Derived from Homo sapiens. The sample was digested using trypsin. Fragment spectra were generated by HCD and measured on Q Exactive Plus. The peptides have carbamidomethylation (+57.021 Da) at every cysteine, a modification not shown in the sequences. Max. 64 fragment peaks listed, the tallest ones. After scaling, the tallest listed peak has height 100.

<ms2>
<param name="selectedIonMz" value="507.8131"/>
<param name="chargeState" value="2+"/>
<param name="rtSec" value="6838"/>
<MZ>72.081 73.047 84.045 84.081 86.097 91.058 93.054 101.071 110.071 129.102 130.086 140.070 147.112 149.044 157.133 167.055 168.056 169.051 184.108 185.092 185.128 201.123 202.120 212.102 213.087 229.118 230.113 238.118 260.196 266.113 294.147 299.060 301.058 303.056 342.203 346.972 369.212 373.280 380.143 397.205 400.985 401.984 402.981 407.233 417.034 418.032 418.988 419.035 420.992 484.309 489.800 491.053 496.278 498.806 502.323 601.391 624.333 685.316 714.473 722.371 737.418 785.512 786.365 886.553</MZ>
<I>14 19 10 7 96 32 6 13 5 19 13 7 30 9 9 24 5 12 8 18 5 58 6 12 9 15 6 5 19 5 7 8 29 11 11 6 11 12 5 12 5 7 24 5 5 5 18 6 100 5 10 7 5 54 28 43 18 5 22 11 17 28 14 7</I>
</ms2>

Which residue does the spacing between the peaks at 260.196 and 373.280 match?
The interval measures 113.084 and matches leucine or isoleucine (L/I), residue mass 113.084.

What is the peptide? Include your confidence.
* QTALVELLK 99%

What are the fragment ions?
147.112 [y1], 260.196 [y2], 373.280 [y3], 502.323 [y4], 601.391 [y5], 714.473 [y6], 785.512 [y7], 886.553 [y8], 230.113 [b2], 129.102 [y1-H2O], 130.086 [y1-NH3], 484.309 [y4-H2O], 212.102 [b2-H2O], 213.087 [b2-NH3], 397.205 [b4-NH3], 496.278 [b5-NH3], 624.333 [b6-H2O], 737.418 [b7-H2O], 101.071 [a1], 202.120 [a2], 498.806 [precursor-H2O²⁺], 157.133 [internal AL-CO], 185.128 [internal AL], 201.123 [internal VE-CO], 229.118 [internal VE], 342.203 [internal LVE], 72.081 [V immonium], 84.045 [E-H2O immonium], 84.081 [K-NH3 immonium], 86.097 [L/I immonium]

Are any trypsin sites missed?
None were missed.

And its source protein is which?
Albumin (ALB, P02769, Bos taurus), residues 549 to 557.

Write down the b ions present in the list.
b2.

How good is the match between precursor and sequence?
Theoretical m/z 507.8133; mass error -0.4 ppm.